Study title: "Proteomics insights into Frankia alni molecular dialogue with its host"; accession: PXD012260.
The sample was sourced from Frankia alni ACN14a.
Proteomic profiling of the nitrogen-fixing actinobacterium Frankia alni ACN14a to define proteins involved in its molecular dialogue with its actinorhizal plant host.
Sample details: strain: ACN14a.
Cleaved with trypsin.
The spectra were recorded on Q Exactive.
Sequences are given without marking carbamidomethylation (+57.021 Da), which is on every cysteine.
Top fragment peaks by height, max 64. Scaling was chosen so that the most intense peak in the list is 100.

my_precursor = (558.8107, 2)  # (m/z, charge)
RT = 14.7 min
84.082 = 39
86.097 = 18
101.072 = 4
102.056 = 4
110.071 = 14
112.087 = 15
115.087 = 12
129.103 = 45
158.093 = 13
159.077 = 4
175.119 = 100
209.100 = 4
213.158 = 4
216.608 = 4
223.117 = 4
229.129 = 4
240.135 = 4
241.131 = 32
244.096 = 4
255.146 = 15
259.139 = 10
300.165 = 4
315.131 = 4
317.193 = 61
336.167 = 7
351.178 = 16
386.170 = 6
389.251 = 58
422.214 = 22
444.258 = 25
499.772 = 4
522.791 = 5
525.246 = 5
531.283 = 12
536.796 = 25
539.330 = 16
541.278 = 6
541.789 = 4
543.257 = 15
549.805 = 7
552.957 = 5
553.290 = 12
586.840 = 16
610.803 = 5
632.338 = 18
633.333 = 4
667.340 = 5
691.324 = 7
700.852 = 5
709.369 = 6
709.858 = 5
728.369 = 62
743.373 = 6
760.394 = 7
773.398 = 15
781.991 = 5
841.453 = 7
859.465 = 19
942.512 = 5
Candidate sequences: {"TRVQGADLTR": "confident"}
Mods: none; Cleavages seen: 6 of 9; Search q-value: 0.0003; Protein match: Broad-specificity linear acyl-CoA dehydrogenase FadE5 (FRAAL0066, Q0RUJ1); Taxon: Frankia alni; Residues the ladder does not order: T1-R2, G5-D7
Peak labels:
- y1, 175.119
- b7, 728.369
- y3, 389.251
- b2-NH3, 241.131
- y8, 859.465
- Imm-L/I, 86.097
- y6, 632.338
- Imm-R-NH3, 112.087
- y1-NH3, 158.093
- y2-NH3, 259.139
- precursor-H2O++, 549.805
- b8, 841.453
- y7, 760.394
- y7-NH3, 743.373
- y9-NH3++, 499.772
- Imm-Q, 101.072